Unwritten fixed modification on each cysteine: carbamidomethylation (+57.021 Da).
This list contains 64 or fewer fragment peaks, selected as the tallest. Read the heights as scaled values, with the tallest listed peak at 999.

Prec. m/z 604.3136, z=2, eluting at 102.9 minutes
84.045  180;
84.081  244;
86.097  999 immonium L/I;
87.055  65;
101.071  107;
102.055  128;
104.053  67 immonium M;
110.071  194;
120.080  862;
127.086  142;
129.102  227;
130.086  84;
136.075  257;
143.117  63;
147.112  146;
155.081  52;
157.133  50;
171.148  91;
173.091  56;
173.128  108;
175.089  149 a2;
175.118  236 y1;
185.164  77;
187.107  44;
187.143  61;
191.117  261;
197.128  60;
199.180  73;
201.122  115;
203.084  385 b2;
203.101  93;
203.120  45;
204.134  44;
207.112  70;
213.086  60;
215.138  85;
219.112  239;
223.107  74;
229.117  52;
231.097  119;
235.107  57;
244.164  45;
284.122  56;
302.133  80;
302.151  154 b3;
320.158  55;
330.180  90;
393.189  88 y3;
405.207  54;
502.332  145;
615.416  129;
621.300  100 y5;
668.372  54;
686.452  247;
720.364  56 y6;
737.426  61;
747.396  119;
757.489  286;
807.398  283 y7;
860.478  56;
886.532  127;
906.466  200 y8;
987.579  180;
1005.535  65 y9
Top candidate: AMVVSVIDSMR
Match probability: 0.99
PTMs: none | Theoretical neutral mass: 1206.6101 Da | Bonds covered: 7 of 10 | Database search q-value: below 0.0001 | Source protein: Vitellogenin domain-containing protein (apobb.1, A0A671W882) | Residues: 2091-2101 | Protein's organism: Sparus aurata | Observed mass: 1206.613 Da | Residues whose order the peaks leave open: A1-M2, I7-D8, S9-M10
Further peaks fit a co-eluting peptide: FATEAAITILR, 2+, precursor 603.35. Ions: b2 219.112, b3 320.158, y4 502.332, y5 615.416, y6 686.452, y7 757.489, y8 886.532, y9 987.579

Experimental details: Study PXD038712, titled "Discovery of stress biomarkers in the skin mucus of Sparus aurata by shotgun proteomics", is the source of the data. The origin of the sample is Sparus aurata. The sample: material: skin mucus; treatment: hypoxia. Cleaved with trypsin. Instrument: Q Exactive.